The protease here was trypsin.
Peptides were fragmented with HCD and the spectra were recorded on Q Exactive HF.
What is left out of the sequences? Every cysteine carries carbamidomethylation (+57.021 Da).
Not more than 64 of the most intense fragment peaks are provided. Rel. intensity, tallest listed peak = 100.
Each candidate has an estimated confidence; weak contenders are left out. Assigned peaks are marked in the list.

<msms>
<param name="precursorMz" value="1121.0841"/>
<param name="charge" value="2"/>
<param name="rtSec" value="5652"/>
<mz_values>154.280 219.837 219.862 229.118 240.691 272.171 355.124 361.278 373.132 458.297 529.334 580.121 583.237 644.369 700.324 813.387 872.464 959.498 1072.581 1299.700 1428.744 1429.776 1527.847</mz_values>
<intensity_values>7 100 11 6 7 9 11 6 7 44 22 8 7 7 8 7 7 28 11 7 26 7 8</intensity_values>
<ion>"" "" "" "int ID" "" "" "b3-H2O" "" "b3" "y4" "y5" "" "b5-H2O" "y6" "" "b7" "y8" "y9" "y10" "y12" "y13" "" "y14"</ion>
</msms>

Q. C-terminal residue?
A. Lysine, written K.

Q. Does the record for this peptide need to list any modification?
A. No.

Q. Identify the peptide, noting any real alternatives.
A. ENEIDLVENIISDLDAPITK
Confidence: very strong

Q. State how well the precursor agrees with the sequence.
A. +5.0 ppm, based on a calculated m/z of 1121.0785.

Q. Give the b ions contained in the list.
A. b3 and b7.

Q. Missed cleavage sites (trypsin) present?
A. None present.

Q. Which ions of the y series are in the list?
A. y4, y5, y6, y8, y9, y10, y12, y13 and y14.